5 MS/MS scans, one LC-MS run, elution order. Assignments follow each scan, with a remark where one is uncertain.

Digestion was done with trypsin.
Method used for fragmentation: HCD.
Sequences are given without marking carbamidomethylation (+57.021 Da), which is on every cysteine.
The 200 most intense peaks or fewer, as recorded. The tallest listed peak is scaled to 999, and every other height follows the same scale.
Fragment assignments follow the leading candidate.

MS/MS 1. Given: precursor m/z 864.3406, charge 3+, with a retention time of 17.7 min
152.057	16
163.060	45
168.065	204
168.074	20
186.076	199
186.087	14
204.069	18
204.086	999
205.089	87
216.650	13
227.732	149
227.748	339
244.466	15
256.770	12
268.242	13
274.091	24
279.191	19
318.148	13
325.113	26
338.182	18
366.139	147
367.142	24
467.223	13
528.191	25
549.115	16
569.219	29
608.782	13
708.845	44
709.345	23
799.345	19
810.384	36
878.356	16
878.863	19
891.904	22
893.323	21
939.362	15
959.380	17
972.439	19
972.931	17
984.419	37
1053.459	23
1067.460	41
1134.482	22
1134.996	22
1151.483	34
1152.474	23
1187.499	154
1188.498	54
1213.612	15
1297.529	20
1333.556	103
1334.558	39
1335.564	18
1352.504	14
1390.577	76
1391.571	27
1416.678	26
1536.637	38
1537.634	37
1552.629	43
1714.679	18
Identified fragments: 168.065 HexNAc-2H2O oxonium | 168.074 b2-H2O | 186.076 HexNAc-H2O oxonium | 186.087 b2 | 204.086 HexNAc oxonium | 205.089 HexNAc oxonium 13C | 338.182 y2 | 366.139 HexHexNAc oxonium | 367.142 HexHexNAc oxonium 13C | 467.223 y3 | 528.191 Hex2HexNAc oxonium | 799.345 y6 | 984.419 Y0 | 1187.499 Y1 | 1188.498 Y1 13C | 1333.556 Y1+Fuc | 1334.558 Y1+Fuc 13C | 1335.564 Y1+Fuc 13C2 | 1390.577 Y2 | 1391.571 Y2 13C | 1536.637 Y2+Fuc | 1537.634 Y2+Fuc 13C | 1552.629 Y3 | 1714.679 Y4
Sequences that fit:
1) N(+1606.59)ASNMEYR (confidence 0.90)

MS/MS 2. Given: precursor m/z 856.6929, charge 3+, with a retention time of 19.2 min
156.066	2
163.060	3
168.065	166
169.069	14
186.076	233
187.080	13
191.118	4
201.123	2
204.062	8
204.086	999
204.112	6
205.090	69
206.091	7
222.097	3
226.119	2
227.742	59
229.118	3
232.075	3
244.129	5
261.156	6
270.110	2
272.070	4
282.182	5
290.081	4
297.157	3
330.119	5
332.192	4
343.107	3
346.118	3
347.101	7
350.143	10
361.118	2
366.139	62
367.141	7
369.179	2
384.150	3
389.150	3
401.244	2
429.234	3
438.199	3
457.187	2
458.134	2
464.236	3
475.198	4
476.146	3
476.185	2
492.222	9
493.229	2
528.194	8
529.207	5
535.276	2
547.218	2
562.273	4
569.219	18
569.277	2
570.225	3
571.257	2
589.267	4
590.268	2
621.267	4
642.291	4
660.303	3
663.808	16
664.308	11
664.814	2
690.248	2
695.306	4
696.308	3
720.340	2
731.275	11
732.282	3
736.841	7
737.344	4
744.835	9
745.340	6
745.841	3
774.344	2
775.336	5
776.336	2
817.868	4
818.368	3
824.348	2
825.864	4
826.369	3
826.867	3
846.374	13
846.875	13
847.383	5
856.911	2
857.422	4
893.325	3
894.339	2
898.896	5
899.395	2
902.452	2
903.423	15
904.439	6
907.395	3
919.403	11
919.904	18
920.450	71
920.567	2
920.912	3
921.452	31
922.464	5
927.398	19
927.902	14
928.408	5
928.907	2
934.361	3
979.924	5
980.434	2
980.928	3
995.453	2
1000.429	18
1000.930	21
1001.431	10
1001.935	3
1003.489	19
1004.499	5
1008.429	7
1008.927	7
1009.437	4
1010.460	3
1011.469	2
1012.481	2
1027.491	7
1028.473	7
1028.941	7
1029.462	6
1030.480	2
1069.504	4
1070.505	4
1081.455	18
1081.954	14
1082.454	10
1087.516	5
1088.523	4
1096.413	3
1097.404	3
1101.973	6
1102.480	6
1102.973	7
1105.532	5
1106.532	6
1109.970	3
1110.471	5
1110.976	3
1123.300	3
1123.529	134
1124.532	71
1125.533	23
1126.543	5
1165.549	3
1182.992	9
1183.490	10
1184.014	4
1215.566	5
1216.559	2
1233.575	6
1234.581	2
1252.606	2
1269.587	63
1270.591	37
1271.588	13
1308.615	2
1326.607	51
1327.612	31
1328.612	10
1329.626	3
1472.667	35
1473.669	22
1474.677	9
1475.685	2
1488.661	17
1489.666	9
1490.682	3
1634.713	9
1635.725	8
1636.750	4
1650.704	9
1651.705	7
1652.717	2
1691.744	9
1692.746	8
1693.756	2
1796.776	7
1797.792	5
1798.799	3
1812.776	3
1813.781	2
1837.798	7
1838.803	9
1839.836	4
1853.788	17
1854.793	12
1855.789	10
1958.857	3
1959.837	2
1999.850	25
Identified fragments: no assignments
Sequences that fit: unassigned

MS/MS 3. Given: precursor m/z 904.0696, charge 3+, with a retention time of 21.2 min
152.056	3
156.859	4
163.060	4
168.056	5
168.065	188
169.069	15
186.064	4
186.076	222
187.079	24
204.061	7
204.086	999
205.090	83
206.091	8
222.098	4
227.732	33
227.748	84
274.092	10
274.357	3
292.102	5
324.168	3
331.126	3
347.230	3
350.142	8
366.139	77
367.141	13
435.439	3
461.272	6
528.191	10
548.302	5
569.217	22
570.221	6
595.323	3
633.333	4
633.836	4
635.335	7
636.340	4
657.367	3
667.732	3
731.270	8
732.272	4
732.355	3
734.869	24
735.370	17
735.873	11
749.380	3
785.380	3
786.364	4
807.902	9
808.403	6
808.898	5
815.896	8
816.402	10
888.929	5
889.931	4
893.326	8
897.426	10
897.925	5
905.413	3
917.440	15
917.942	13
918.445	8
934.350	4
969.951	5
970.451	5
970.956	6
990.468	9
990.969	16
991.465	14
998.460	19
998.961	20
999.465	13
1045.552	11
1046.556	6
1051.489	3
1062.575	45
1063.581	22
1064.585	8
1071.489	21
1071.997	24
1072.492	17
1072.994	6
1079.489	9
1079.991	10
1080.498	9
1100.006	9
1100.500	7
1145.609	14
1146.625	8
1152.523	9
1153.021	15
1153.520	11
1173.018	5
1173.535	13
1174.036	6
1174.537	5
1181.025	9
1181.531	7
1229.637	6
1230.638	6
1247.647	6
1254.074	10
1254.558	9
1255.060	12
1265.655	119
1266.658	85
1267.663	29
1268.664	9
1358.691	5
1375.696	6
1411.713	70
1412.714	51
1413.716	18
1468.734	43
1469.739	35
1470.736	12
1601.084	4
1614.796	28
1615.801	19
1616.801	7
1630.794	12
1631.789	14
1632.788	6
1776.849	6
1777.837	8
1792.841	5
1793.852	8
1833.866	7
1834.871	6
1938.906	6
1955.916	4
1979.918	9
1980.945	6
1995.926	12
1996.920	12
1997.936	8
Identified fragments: no assignments
Sequences that fit: not identified

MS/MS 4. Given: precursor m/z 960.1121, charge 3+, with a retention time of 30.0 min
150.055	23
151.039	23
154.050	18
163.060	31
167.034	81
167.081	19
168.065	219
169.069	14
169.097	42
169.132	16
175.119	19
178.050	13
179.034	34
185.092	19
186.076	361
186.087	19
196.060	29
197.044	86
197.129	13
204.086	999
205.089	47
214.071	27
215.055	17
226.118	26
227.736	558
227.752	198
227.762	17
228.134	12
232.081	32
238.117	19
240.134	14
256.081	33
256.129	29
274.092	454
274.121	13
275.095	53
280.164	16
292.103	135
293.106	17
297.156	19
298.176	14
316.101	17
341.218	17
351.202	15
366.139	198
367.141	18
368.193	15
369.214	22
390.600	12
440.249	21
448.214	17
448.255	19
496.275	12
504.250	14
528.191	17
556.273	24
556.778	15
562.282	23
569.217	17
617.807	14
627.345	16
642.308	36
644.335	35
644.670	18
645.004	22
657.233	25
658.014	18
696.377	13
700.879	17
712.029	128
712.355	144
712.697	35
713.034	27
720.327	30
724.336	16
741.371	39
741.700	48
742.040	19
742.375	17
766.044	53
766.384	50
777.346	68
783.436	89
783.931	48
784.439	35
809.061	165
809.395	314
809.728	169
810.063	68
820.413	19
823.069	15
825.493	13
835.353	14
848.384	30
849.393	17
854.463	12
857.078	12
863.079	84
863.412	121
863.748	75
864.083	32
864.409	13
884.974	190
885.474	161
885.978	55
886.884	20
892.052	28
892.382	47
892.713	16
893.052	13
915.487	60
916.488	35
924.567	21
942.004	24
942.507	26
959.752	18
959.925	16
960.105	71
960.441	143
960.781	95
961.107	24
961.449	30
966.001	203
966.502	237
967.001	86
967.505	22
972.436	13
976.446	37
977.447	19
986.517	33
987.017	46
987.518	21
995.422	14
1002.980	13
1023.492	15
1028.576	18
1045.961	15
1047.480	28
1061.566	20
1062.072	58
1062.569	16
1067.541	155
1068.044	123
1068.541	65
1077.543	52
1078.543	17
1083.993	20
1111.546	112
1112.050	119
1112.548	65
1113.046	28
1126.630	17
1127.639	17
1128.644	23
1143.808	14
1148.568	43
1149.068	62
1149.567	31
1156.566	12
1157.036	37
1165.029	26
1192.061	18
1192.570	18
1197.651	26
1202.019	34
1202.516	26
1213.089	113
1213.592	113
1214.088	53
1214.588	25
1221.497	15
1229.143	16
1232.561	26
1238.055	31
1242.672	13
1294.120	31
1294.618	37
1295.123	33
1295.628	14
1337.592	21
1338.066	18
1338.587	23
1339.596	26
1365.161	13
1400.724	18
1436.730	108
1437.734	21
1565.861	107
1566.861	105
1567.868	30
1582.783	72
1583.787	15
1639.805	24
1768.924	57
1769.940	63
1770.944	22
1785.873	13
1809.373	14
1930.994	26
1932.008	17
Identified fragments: 167.081 internal PS-H2O | 168.065 HexNAc-2H2O oxonium | 169.069 HexNAc-2H2O oxonium 13C | 169.097 b2 | 175.119 y1 | 185.092 internal PS | 186.076 HexNAc-H2O oxonium | 204.086 HexNAc oxonium | 205.089 HexNAc oxonium 13C | 226.118 internal PGA | 238.117 b3-H2O | 256.129 b3 | 274.092 NeuAc-H2O oxonium | 275.095 NeuAc-H2O oxonium 13C | 280.164 internal PSI-H2O | 292.103 NeuAc oxonium | 293.106 NeuAc oxonium 13C | 298.176 internal PSI | 341.218 a4 | 366.139 HexHexNAc oxonium | 367.141 HexHexNAc oxonium 13C | 369.214 b4 | 440.249 b5 | 528.191 Hex2HexNAc oxonium | 642.308 b7 | 657.233 HexHexNAcNeuAc oxonium | 741.371 b8 | 742.375 b8 13C | 783.436 Y0^2 | 783.931 Y0^2 13C | 784.439 Y0^2 13C2 | 884.974 Y1^2 | 885.474 Y1^2 13C | 885.978 Y1^2 13C2 | 924.567 y9 | 960.105 parent^3 | 960.441 parent^3 13C | 960.781 parent^3 13C2 | 1061.566 b12-H2O | 1062.569 b12-H2O 13C | 1126.630 y11 | 1127.639 y11 13C | 1128.644 y11 13C2 | 1197.651 y12 | 1565.861 Y0 | 1566.861 Y0 13C | 1567.868 Y0 13C2 | 1768.924 Y1 | 1769.940 Y1 13C | 1770.944 Y1 13C2
Sequences that fit:
1) APSIASDVLPGAKPSR + O-linked sugar of composition HexNAc2Hex2NeuAc2 (+1312.455 Da) (site open) (confidence 0.90)

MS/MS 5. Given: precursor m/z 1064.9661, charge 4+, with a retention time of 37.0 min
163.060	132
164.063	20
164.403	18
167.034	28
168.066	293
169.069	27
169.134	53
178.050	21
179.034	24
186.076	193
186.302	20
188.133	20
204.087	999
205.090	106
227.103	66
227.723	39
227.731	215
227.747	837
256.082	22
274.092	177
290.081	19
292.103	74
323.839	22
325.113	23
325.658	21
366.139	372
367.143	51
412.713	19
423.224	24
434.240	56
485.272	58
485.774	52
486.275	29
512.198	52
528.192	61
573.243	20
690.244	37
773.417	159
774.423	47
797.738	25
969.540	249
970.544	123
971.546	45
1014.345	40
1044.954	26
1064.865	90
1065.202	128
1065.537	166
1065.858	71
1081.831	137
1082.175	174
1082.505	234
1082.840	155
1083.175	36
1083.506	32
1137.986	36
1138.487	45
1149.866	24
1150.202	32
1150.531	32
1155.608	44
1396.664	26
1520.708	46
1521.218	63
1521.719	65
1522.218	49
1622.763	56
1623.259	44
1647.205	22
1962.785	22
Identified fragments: no assignments
Sequences that fit: no confident match